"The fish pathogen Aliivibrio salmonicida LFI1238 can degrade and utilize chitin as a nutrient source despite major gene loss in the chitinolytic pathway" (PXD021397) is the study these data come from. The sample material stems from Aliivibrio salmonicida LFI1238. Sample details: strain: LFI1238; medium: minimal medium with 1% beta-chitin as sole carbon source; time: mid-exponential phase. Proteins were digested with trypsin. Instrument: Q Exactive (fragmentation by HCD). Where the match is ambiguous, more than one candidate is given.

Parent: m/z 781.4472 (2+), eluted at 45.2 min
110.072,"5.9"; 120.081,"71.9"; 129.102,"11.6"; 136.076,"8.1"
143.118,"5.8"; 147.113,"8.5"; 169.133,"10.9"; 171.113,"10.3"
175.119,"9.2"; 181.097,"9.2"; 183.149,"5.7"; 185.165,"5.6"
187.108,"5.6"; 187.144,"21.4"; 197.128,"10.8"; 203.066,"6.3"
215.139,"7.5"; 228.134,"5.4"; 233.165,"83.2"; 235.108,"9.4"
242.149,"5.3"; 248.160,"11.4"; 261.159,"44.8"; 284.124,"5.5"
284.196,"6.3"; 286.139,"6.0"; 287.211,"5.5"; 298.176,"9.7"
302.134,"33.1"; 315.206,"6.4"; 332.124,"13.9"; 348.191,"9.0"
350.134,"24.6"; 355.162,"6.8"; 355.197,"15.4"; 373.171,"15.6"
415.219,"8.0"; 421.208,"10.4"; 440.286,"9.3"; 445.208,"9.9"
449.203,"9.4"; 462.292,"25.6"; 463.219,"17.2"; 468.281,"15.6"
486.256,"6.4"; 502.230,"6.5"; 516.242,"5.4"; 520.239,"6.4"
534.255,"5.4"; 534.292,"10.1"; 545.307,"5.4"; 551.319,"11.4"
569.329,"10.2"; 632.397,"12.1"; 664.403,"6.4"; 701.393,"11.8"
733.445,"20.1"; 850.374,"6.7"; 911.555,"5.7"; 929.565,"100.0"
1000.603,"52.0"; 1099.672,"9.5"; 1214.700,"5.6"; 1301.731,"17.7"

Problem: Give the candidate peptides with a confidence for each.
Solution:
1. LFSDVAPVTGITLTK [99%]

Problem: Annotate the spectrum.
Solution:
120.081	imm(F)
129.102	y1-H2O
143.118	internal-VA-CO
147.113	y1
169.133	internal-PV-CO
171.113	internal-VA
187.144	internal-IT-CO
197.128	internal-PV
203.066	internal-SD
215.139	internal-IT
233.165	a2
235.108	internal-FS
248.160	y2
261.159	b2
284.124	internal-SDV-H2O
286.139	internal-DVA
298.176	internal-PVT
302.134	internal-SDV
332.124	internal-FSD-H2O
348.191	b3
350.134	internal-FSD
355.197	internal-PVTG
373.171	internal-SDVA
445.208	b4-H2O
449.203	internal-FSDV
462.292	y4
463.219	b4
468.281	internal-PVTGI
569.329	internal-PVTGIT
632.397	y6
733.445	y7
911.555	y9-H2O
929.565	y9
1000.603	y10
1099.672	y11
1214.700	y12
1301.731	y13

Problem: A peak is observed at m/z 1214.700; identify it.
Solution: It is y12 at m/z 1214.700: the last 12 residues (DVAPVTGITLTK), charge 1+.

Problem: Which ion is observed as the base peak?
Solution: The ion at m/z 929.565 is y9, corresponding to the last 9 residues (PVTGITLTK), charge 1+.